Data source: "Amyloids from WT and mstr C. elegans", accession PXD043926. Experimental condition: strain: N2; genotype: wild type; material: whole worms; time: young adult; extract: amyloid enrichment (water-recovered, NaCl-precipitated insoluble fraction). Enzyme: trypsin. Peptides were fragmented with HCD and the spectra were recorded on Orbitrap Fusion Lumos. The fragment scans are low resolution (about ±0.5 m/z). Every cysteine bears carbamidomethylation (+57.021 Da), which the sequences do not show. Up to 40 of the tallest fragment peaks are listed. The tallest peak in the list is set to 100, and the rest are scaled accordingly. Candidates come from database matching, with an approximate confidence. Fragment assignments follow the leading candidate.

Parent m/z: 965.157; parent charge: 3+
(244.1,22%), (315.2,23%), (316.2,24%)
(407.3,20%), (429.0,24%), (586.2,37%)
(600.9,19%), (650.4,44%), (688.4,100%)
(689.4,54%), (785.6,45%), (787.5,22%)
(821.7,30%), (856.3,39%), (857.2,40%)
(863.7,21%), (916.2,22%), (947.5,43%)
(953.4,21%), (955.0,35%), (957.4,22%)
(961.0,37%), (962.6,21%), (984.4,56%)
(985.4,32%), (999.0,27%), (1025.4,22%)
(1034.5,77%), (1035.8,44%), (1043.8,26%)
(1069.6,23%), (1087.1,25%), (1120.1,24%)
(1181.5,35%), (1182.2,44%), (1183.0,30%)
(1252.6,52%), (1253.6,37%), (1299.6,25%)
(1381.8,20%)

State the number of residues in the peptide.
Length: 26 residues.

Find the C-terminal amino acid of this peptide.
Residue: lysine (K).

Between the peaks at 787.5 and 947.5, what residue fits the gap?
The interval measures 160.0 and matches cysteine (C) with carbamidomethylation, residue mass 160.0.

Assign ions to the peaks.
407.3 y3 +FIK
688.4 y6 +PLA
787.5 y7 +V
947.5 y8 +C
1034.5 y9 +S
1181.5 y10 +F
1252.6 y11 +A
1381.8 y12 +E
785.6 b8
856.3 b9 +A
429.0 b9^2+
984.4 b10 +Q
586.2 b11^2+ +W
1299.6 b12 +E
650.4 b12^2+
821.7 b15^2+ +VNE
857.2 b16^2+ +A
689.4 y6 iso1
985.4 b10 iso1
1253.6 y11 iso1

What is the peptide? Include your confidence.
{"AGVKQSDVAQWEVNEAFSCVPLAFIK": "99%"}

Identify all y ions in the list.
y3, y6, y7, y8, y9, y10, y11 and y12.

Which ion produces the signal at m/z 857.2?
m/z 857.2, ion b16^2+, the first 16 residues (AGVKQSDVAQWEVNEA), charge 2+.

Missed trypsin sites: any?
1, after K4.